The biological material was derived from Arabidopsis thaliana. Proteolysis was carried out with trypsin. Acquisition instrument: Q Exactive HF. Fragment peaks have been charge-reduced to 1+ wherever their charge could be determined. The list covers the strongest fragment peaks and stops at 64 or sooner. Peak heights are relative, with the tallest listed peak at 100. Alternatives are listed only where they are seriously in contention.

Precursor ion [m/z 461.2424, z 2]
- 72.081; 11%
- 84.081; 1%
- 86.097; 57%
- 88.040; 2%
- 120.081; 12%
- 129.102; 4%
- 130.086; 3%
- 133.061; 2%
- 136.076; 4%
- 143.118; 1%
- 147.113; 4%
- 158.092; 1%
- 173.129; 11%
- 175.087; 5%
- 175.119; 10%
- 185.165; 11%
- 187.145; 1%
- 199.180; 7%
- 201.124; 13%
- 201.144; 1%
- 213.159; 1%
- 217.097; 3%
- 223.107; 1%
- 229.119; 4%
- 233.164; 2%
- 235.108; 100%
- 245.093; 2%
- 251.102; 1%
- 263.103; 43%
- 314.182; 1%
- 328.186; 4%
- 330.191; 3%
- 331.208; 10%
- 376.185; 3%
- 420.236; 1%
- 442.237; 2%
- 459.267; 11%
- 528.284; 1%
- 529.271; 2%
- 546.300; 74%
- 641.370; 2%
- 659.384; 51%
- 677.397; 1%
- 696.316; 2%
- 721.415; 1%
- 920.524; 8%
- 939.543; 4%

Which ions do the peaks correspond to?
y1 +R 175.119 | y3 +GV 331.208 | y4 +Q 459.267 | y5 +S 546.300 | y6 +L 659.384 | y6(2+) 330.191 | b2 +DF 263.103 | b3 +L 376.185 | y1-NH3 158.092 | y3-NH3 314.182 | y4-NH3 442.237 | y5-H2O 528.284 | y5-NH3 529.271 | y6-H2O 641.370 | b2-H2O 245.093 | a1 88.040 | a2 235.108 | internal-LS-CO 173.129 | internal-LS 201.124 | imm. V 72.081 | imm. L/I 86.097 | imm. F 120.081

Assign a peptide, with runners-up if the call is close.
1) DFLSQGVR (0.99)

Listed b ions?
b2 and b3.

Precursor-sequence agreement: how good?
Taking 461.2431 as the calculated m/z, the error equals -1.4 ppm.